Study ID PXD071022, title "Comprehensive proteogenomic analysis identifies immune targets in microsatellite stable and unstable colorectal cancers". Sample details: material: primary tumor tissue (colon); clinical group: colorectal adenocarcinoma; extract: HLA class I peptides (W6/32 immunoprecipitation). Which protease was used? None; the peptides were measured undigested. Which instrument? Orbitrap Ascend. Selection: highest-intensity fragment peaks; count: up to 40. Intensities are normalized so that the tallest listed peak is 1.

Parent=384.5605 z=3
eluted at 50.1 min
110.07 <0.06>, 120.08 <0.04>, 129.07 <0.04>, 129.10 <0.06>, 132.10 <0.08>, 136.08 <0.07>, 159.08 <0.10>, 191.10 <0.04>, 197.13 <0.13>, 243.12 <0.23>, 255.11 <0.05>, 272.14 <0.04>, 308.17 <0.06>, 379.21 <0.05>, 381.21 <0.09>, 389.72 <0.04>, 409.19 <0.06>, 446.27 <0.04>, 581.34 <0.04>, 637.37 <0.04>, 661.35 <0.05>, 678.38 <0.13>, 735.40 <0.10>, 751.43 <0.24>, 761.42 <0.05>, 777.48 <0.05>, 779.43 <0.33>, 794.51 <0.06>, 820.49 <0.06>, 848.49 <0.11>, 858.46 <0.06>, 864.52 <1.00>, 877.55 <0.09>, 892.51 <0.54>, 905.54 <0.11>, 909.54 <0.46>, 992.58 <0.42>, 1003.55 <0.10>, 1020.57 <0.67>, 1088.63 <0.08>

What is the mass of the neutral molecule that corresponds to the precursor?
Multiplying (m/z − 1.00728) by 3 gives a neutral mass of 1150.660 Da.

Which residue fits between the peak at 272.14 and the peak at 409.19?
The residue mass of histidine (H) is 137.06, which matches the gap of 137.05.

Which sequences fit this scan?
* DRHLRTLQI (confidence 0.99)

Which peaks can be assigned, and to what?
864.52  a7
1020.57  b8
892.51  b7
992.58  a8
779.43  b6
751.43  a6
678.38  b5
1003.55  b8-NH3
381.21  b6-H2O++
132.10  y1
110.07  imm. H
409.19  b3
661.35  b5-NH3
761.42  b6-H2O
255.11  b2-NH3
272.14  b2